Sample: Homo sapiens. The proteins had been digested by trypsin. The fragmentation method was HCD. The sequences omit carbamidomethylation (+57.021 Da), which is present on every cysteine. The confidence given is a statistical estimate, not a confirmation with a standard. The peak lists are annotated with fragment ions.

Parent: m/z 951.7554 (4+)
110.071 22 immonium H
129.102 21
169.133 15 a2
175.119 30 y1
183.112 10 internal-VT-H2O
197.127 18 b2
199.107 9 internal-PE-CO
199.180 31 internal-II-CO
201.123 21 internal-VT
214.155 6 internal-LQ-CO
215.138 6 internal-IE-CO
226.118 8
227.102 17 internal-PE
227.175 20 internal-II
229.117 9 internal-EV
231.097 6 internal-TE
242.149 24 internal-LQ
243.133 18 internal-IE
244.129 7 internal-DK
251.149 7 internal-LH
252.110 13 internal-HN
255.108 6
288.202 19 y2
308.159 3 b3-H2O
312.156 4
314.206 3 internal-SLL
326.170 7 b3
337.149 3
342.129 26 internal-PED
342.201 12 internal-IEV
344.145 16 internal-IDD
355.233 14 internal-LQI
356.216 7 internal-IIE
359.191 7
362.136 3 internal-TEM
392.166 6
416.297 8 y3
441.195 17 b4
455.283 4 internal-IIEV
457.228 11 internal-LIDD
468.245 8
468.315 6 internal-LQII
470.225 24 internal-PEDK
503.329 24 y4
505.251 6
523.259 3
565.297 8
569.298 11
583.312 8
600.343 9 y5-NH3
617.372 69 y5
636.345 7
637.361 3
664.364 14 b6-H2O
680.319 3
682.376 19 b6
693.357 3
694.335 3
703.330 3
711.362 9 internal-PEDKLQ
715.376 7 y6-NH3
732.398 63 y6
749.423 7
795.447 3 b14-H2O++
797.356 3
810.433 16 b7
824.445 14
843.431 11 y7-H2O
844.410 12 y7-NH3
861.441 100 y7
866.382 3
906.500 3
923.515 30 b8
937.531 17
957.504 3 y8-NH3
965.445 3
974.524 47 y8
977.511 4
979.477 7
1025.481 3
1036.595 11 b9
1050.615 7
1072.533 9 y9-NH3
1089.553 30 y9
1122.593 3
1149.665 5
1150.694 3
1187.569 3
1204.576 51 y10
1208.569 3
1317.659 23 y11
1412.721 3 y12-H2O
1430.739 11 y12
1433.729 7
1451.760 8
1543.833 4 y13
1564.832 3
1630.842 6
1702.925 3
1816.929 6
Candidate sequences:
1) VPEDKLQIIIEVTEMLHNASLLIDDIEDNSKLR (99%)
PTMs: none | Bond coverage: 20 of 32 | Neutral mass: 3802.992 Da | Residues the ladder does not order: V1-P2, K5-L6, I10-S20